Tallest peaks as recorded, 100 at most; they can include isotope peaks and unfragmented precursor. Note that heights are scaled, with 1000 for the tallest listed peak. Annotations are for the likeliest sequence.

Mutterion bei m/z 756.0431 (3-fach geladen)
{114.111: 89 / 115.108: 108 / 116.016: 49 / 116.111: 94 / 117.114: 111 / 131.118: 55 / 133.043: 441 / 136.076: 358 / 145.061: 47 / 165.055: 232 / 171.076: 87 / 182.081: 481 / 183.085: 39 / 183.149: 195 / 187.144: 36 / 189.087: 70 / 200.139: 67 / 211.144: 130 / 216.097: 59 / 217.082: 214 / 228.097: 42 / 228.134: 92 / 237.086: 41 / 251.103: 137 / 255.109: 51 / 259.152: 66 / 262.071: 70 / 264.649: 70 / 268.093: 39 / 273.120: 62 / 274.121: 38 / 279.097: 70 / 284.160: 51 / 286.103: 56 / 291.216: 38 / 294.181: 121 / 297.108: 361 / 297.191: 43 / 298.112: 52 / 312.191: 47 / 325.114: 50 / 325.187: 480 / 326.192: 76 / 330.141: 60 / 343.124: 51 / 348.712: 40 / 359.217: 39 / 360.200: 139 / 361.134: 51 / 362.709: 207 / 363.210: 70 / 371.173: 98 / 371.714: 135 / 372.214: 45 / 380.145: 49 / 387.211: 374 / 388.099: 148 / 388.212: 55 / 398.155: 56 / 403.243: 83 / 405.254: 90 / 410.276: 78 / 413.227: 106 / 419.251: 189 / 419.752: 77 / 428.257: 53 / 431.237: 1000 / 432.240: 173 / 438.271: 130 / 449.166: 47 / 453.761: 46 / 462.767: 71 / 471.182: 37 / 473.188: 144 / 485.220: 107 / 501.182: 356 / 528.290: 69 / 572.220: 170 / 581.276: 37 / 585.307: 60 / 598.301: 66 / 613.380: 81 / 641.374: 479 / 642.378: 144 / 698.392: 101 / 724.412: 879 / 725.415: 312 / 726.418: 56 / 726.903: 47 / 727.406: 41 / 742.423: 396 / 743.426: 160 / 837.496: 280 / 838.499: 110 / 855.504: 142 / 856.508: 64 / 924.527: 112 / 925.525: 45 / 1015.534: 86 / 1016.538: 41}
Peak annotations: 182.08: y1 +Y; 297.11: y2 +D; 398.16: y3 +T; 259.15: b1 +[iTRAQ4plex]-N; 360.20: b2 +T; 431.24: b3 +A; 528.29: b4 +P; 641.37: b5 +L; 742.42: b6 +T; 855.50: b7 +L; 1015.53: b8 +C[Carbamidomethyl]; 279.10: y2-H2O; 380.15: y3-H2O; 413.23: b3-H2O; 724.41: b6-H2O; 837.50: b7-H2O; 403.24: a3; 613.38: a5; 145.06: internal GS; 171.08: internal ST-H2O; 183.15: internal PL-CO; 189.09: internal ST; 200.14: internal LN-CO; 211.14: internal PL; 216.10: internal SQ; 217.08: internal TD; 228.13: internal LN; 255.11: internal GSQ-H2O; 273.12: internal GSQ; 274.12: internal LC[Carbamidomethyl]; 294.18: internal PLT-H2O; 312.19: internal PLT; 325.19: internal PLN; 330.14: internal GSQG; 361.13: internal GSTD; 371.17: internal LC[Carbamidomethyl]P; 438.27: internal PLNI; 485.22: internal C[Carbamidomethyl]PLN; 585.31: internal PLTLC[Carbamidomethyl]; 133.04: imm C(cam); 136.08: imm Y; 114.11: tag reporter; 115.11: tag reporter; 116.11: tag reporter; 117.11: tag reporter; 183.09: y1 isotope; 298.11: y2 isotope; 326.19: internal PLN isotope; 432.24: b3 isotope; 642.38: b5 isotope; 725.42: b6-H2O isotope; 726.42: b6-H2O 2nd isotope; 743.43: b6 isotope; 838.50: b7-H2O isotope; 856.51: b7 isotope; 1016.54: b8 isotope
Matches:
1. [iTRAQ4plex]-NTAPLTLC[Carbamidomethyl]PLNIGSQGSTDY | 99%
Elemental formula: C94[13C]3H156N25[15N]O34S
Calculated mass: 2265.1069 Da
Source protein: E3 ubiquitin-protein ligase TRIM21 (TRIM21, P19474)
Protein positions: 456-475
Precursor neutral mass: 2265.107 Da

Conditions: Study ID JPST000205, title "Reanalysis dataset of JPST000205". The sample under study is from Homo sapiens. Conditions of this sample: strain: HCT116; material: cells; health: colorectal cancer; itraq mix: metastatic clone (116, 117) vs non-metastatic parent clone (114, 115). Proteolysis: trypsin. Recorded on LTQ Orbitrap Velos.